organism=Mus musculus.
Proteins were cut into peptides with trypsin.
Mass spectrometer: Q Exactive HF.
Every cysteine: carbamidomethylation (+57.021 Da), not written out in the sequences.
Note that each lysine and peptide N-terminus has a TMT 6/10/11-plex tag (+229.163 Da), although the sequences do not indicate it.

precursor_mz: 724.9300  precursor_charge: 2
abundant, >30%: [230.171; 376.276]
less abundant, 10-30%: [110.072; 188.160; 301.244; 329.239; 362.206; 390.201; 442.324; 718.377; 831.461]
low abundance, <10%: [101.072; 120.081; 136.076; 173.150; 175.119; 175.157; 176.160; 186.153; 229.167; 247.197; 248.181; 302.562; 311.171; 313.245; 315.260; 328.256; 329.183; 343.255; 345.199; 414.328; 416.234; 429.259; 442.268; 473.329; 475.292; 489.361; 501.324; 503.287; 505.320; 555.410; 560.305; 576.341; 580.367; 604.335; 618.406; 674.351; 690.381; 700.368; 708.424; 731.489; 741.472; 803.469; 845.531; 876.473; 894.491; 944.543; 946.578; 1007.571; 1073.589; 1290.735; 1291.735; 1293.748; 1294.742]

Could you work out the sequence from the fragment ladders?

Given a precursor m/z of 724.9300 and a charge of 2+, the neutral mass equals 1447.845 Da.

Take water plus a proton (19.018) as the start and read the y series from the C-terminus:
y1 376.276: +357.258 = K(+229.16)
y2 505.320: +129.044 = E
y3 618.406: +113.086 = L/I
y4 731.489: +113.083 = L/I
y5 845.531: +114.042 = N
y6 946.578: +101.047 = T
Last y -> MH+ (whole peptide): 502.27 = possibly C(+57.02) + L/I, or S + W, after taking off the terminal +229.16

Reading the b ions from the N-terminus, with a proton (1.007) as the start:
b1 390.201: +389.194 = C(+57.02) with the terminal +229.16
b2 503.287: +113.086 = L/I
b3 604.335: +101.048 = T
b4 718.377: +114.042 = N
b5 831.461: +113.084 = L/I
b6 944.543: +113.082 = L/I
b7 1073.589: +129.046 = E
What remains between the final b ion and the whole peptide (MH+, less water)? 357.25 = K(+229.16)

This spectrum was matched to CLTNLIEK, which has a computed mass of 1447.847 Da. Telling L from I takes more than these masses.

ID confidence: high
Peak labels: y1+ 376.28; y2+ 505.32; y3+ 618.41; y4+ 731.49; y5+ 845.53; y6+ 946.58; b1+ 390.20; b2+ 503.29; b3+ 604.34; b4+ 718.38; b5+ 831.46; b6+ 944.54; b7+ 1073.59; b4-H2O+ 700.37; a1+ 362.21; a2+ 475.29; a3+ 576.34; a4+ 690.38; a5+ 803.47; LTN-H2O internal 311.17; LTN internal 329.18; LTNL internal 442.27; whole tag 230.17